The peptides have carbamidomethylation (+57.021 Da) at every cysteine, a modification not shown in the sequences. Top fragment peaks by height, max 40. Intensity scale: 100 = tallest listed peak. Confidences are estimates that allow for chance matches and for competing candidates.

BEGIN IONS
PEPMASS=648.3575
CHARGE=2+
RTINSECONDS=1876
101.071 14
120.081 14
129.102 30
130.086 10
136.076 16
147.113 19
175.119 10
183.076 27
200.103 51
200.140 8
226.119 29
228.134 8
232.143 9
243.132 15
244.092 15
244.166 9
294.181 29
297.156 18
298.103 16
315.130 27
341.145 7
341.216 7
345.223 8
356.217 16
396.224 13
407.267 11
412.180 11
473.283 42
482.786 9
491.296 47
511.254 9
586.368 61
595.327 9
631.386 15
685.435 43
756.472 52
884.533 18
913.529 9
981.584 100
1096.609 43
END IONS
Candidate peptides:
1. AQDPQAVLGALGR	99%
Elemental formula: C55H94N18O18
Theoretical neutral mass: 1294.6993 Da
Precursor mass error: +0.8 ppm
Share of listed intensity explained: 75%
Cleavages seen: 10 of 12
Measured neutral mass: 1294.700 Da
Fragment assignments:
* 175.119 = y1 +R
* 232.143 = y2 +G
* 345.223 = y3 +L
* 473.283 = y5 +GA
* 586.368 = y6 +L
* 685.435 = y7 +V
* 756.472 = y8 +A
* 884.533 = y9 +Q
* 981.584 = y10 +P
* 491.296 = y10++
* 1096.609 = y11 +D
* 200.103 = b2 +AQ
* 315.130 = b3 +D
* 412.180 = b4 +P
* 482.786 = y10-NH3++
* 183.076 = b2-NH3
* 298.103 = b3-NH3
* 226.119 = int(PQ)
* 244.092 = int(QD)
* 297.156 = int(PQA)
* 341.145 = int(QDP)
* 341.216 = int(AVLG)
* 396.224 = int(PQAV)
* 101.071 = imm Q

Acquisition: The analysed material came from Homo sapiens. Sample details: run type: fraction series; strain: Hep3B; material: cells; health: hepatocellular carcinoma; method: Q Exactive, data-dependent LC-MS/MS; fraction: fraction 8. The method of fragmentation was HCD.